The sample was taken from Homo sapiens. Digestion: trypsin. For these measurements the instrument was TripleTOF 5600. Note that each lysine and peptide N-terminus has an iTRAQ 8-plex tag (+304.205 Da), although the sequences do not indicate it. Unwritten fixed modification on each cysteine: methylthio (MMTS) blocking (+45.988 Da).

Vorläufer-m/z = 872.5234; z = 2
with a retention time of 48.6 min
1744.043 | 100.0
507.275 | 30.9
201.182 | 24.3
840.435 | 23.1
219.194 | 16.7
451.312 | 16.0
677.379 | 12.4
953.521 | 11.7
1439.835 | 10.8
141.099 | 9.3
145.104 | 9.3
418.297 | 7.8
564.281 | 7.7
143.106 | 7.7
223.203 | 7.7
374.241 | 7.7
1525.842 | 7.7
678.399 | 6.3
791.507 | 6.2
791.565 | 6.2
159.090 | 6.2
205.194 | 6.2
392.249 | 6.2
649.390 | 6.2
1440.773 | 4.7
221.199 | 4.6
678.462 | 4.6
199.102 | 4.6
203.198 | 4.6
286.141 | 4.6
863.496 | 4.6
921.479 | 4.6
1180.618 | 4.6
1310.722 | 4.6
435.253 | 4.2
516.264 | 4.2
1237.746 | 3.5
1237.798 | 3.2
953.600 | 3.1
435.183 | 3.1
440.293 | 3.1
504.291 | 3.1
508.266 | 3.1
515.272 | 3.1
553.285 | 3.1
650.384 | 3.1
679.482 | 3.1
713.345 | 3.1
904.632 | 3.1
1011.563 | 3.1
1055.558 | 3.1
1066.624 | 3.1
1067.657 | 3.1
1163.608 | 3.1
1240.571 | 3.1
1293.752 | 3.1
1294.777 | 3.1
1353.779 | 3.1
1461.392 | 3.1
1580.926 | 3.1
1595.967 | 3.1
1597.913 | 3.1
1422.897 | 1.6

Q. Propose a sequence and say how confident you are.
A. SDGIYIINLK (firm, 99%)

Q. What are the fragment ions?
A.
y1 451.312
y6 1067.657
y8 1237.798
b1 392.249
b2 507.275
b4 677.379
b5 840.435
b6 953.521
b7 1066.624
b9 1293.752
b8-NH3 1163.608
p 1744.043
int DGI 286.141